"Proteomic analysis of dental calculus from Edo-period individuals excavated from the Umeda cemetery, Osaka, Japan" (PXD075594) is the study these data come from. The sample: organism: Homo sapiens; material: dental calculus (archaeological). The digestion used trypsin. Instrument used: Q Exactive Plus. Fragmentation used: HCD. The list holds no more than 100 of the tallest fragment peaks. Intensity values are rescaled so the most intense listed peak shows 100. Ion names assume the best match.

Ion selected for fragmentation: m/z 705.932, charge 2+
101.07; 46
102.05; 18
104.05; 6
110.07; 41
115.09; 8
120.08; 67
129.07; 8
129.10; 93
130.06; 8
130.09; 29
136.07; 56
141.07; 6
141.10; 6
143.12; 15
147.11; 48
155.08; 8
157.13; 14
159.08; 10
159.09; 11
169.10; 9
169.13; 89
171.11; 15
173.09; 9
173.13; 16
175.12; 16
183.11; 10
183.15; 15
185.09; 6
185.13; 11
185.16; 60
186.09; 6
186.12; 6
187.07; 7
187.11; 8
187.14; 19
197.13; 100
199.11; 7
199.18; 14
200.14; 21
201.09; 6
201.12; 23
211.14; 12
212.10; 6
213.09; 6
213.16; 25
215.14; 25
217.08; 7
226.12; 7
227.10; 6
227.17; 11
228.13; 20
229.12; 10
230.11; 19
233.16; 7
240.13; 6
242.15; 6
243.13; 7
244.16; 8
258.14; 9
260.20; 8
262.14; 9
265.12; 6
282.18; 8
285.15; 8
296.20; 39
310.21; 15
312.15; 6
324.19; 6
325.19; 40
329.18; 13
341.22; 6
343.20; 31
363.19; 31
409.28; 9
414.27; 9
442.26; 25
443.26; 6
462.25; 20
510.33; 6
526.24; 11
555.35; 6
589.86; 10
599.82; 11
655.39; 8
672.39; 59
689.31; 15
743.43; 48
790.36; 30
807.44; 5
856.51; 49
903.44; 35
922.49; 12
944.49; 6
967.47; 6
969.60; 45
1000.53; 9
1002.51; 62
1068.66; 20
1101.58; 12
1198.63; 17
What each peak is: 147.11 = y1, 363.19 = y3, 462.25 = y4, 672.39 = y6, 743.43 = y7, 856.51 = y8, 969.60 = y9, 1068.66 = y10, 215.14 = b2, 343.20 = b3, 442.26 = b4, 129.10 = y1-H2O, 130.09 = y1-NH3, 258.14 = y2-H2O, 589.86 = y11-H2O^2+, 197.13 = b2-H2O, 325.19 = b3-H2O, 187.14 = a2, 414.27 = a4, 282.18 = int LAP, 310.21 = int PIV, 329.18 = int TQV, 341.22 = int QVI, 101.07 = imm(Q), 102.05 = imm(E)
Proposed sequence: LTQVILAPIVSEK [confident]
Formula: C65H115N15O19
Theoretical neutral mass: 1409.8494 Da
Intensity explained: 42%
Precursor neutral mass: 1409.849 Da